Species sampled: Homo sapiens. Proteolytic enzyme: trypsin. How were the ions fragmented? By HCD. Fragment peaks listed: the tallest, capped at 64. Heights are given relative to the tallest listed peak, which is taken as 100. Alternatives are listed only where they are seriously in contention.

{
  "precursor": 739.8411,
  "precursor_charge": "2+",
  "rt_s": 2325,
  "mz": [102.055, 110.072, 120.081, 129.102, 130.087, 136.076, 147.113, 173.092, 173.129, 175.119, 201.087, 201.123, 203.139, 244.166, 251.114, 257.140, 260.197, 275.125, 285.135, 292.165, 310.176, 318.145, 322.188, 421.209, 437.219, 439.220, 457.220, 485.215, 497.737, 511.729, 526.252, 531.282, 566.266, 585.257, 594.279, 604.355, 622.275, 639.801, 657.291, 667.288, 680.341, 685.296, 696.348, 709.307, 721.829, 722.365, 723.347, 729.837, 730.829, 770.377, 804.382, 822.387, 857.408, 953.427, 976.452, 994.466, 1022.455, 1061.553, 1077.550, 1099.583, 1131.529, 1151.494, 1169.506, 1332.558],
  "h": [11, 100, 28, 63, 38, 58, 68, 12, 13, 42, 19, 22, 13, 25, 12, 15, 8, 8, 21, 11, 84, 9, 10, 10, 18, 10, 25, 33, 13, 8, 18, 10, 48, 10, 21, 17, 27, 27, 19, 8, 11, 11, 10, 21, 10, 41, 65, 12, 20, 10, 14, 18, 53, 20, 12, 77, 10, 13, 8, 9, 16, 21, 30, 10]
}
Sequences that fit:
- AEFHHSIMSQ[+0.9840]YK (99%)
Modifications: deamidation on Q10
Chemical formula: C66H95N17O20S
Bonds covered: 10 of 11
Protein match: Desmoglein-1 (DSG1, Q02413)
Residues: 355-366
Order taken from the database: A1-E2
Marked peaks: 102.055 -> immonium E; 110.072 -> immonium H; 120.081 -> immonium F; 129.102 -> y1-H2O+; 130.087 -> y1-NH3+; 136.076 -> immonium Y; 147.113 -> y1+; 173.092 -> a2+; 173.129 -> internal SI-CO; 201.087 -> b2+; 201.123 -> internal SI; 257.140 -> internal FH-CO; 275.125 -> internal HH; 285.135 -> internal FH; 292.165 -> y2-H2O+; 310.176 -> y2+; 421.209 -> y3-H2O+; 439.220 -> y3+; 457.220 -> a4+; 485.215 -> b4+; 497.737 -> y8++; 511.729 -> b9-H2O++; 526.252 -> y4+; 566.266 -> y9++; 585.257 -> b10++; 594.279 -> a5+; 622.275 -> b5+; 639.801 -> y10++; 657.291 -> y5+; 709.307 -> b6+; 730.829 -> parent-H2O++; 770.377 -> y6+; 804.382 -> b7-H2O+; 822.387 -> b7+; 857.408 -> y7+; 953.427 -> b8+; 976.452 -> y8-H2O+; 994.466 -> y8+; 1022.455 -> b9-H2O+; 1131.529 -> y9+; 1151.494 -> b10-H2O+; 1169.506 -> b10+; 1332.558 -> b11+